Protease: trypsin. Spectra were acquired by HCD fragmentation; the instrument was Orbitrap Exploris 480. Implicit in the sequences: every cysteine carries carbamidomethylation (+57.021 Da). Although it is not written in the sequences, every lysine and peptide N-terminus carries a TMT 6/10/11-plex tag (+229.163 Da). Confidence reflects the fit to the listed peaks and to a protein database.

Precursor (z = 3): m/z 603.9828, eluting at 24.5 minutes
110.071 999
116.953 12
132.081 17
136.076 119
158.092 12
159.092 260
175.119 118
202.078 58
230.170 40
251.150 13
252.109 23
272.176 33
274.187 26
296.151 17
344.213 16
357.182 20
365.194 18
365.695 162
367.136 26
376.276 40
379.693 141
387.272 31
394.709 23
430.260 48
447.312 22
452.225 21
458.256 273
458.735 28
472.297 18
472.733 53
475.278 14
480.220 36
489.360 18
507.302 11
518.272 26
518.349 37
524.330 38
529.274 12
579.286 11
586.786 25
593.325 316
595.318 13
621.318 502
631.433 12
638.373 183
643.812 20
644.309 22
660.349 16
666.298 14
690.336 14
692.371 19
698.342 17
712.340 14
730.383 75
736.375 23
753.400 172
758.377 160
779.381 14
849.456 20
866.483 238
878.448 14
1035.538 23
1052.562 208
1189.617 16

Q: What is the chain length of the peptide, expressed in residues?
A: The peptide has 13 residues.

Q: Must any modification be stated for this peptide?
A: No modifications to list.

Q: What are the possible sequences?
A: GGNYHWIDNHLVR
Confidence: near certain, 99%

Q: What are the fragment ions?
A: {"H immonium": 110.07, "Y immonium": 136.08, "y1-NH3": 158.09, "W immonium": 159.09, "y1": 175.12, "cleaved tag": 230.17, "int. HL": 251.15, "int. NH": 252.11, "y2": 274.19, "b2": 344.21, "int. NHL": 365.19, "int. DNH": 367.14, "b5 2+": 379.69, "y3": 387.27, "a3": 430.26, "b3": 458.26, "b6 2+": 472.73, "int. IDNH": 480.22, "y4-NH3": 507.30, "y8-NH3 2+": 518.27, "y4": 524.33, "b7 2+": 529.27, "b8 2+": 586.79, "a4": 593.33, "y9 2+": 595.32, "b4": 621.32, "y5": 638.37, "b9 2+": 643.81, "b9 2+ 13C": 644.31, "b10 2+": 712.34, "a5": 730.38, "y6-NH3": 736.38, "y6": 753.40, "b5": 758.38, "y7-NH3": 849.46, "y7": 866.48, "y8-NH3": 1035.54, "y8": 1052.56, "y9": 1189.62}

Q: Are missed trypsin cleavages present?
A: None were missed.

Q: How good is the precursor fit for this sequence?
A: We calculate m/z 603.9831, so the error is -0.4 ppm.